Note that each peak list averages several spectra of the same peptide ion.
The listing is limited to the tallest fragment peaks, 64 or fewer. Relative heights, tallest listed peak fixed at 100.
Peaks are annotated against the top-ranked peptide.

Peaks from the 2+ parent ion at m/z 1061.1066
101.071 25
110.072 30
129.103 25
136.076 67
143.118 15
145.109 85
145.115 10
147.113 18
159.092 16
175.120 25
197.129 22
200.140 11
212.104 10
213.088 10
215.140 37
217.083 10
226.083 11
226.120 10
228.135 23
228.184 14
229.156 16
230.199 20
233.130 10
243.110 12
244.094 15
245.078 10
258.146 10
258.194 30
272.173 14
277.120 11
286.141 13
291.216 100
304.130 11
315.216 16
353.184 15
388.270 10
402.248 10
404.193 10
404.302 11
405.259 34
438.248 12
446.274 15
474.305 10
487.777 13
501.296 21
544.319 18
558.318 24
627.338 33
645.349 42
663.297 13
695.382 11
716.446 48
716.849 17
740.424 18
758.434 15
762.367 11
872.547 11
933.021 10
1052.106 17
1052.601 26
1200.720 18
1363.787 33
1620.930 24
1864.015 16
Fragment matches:
mz,ion
291.22,y1
145.11,whole tag
136.08,imm. Y
716.45,y5
645.35,b5
215.14,int. TL
405.26,y2
1363.79,y10
627.34,b5-H2O
258.19,b1
1052.60,p-NH3²⁺
1620.93,y13
558.32,b4
228.14,int. IN
197.13,int. TL-H2O
501.30,b3
230.20,a1
740.42,b6-H2O
1200.72,y9
1052.11,p-H2O²⁺
1864.02,y15
315.22,b2
159.09,imm. W
758.43,b6
872.55,y6
200.14,int. IN-CO
258.15,int. GSI
Matches:
1. [iTRAQ4plex]-IGWGSIYNTLRPTINK[iTRAQ4plex] (prob. 99%)
Modified residues: an iTRAQ 4-plex tag on the N-terminus and an iTRAQ 4-plex tag on K16 | Theoretical neutral mass: 2120.1986 Da | Intensity explained: 62% | Protein: V-type proton ATPase catalytic subunit A (vapA, Q76NM6) | Position in protein: 559-574

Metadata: The origin of the sample is Plasmodium falciparum. The technique used to fragment the peptides was HCD.